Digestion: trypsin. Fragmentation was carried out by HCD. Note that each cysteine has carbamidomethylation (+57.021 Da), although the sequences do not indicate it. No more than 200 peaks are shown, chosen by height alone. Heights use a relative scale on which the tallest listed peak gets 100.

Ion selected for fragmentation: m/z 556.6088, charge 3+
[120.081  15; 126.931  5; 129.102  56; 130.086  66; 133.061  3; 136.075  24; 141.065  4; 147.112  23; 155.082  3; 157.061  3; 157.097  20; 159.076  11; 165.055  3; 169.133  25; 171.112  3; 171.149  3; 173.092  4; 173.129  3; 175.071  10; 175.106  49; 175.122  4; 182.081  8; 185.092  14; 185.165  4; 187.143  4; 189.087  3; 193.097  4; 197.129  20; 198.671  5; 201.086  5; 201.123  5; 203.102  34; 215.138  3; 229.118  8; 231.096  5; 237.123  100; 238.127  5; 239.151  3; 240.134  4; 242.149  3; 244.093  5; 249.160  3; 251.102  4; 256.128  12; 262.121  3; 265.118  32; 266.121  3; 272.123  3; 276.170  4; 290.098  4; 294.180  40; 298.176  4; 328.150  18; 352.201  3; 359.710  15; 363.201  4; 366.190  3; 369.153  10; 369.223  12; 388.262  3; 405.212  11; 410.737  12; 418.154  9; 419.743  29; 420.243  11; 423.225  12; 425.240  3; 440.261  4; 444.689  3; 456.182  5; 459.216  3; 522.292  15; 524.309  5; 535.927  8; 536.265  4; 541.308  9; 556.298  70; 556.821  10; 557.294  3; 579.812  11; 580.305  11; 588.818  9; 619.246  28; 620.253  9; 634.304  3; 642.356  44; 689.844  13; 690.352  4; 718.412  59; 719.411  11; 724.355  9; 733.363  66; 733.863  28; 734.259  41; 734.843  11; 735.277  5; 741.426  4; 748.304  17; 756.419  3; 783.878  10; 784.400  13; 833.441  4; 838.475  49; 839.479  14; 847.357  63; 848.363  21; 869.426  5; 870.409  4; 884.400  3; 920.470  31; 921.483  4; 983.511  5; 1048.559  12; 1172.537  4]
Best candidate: TTSSDQKSDPVVEFK (99%)
Elemental formula: C71H114N18O28
Monoisotopic mass: 1666.8050 Da
Precursor mass error: -0.3 ppm
Intensity explained: 41%
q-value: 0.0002
Peak labels:
y1-NH3 130.086
y13++ 733.363
y6 718.412
y1-H2O 129.102
a2 175.106
y2 294.180
b2 203.102
y8 920.470
y13++ M+1 733.863
y1 147.112
y6++ 359.710
imm(F) 120.081
y4 522.292
b2-H2O 185.092
y12++ 689.844
y9 1048.559
y3 423.225
y6 M+1 719.411
y10-H2O++ 579.812
y10-NH3++ 580.305
y3-H2O 405.212
y14++ 783.878
y13-H2O++ 724.355
y10++ 588.818
int SSDQ 418.154
y7 833.441
int SSD 290.098
y2-H2O 276.170
y12++ M+1 690.352
b3-H2O 272.123
int PVVE 425.240
int SDQK 459.216